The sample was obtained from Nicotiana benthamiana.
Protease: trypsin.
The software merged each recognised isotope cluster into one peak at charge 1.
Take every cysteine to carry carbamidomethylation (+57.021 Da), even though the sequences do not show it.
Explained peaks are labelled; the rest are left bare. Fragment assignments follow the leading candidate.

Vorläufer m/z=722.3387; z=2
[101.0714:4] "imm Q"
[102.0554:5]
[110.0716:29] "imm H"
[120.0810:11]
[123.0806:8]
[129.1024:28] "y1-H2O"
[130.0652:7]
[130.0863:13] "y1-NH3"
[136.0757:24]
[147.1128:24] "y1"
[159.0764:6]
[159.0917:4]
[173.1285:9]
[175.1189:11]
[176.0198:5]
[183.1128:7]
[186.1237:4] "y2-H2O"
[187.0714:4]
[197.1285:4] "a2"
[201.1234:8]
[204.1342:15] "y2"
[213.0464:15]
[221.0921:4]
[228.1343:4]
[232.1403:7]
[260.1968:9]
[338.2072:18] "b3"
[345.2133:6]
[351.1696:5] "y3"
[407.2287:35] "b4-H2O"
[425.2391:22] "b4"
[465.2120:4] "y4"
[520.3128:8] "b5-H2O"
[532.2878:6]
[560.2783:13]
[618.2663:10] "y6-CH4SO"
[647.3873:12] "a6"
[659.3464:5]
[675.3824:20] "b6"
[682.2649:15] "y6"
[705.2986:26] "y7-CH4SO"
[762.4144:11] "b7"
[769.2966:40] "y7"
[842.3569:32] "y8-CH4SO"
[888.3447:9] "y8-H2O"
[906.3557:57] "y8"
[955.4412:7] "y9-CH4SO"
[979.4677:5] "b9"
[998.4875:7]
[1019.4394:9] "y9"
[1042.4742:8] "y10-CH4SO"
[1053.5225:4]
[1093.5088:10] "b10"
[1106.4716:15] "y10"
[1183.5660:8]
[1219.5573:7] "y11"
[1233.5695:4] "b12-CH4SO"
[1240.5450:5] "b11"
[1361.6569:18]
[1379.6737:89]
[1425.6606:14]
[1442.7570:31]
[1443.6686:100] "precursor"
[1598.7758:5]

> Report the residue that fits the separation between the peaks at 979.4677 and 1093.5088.
That is a gap of 114.0411, so it matches asparagine (N) (residue mass 114.0429).

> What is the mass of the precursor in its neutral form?
(m/z − 1.00728) × 2 = 1442.663 Da.

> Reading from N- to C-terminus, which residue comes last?
Residue: lysine (K).

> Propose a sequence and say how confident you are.
(-17.03)-QILSLHSGCNM(+15.99)GK (very strong)

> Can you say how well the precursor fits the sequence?
With a calculated m/z of 722.3396, the error comes to -1.2 ppm.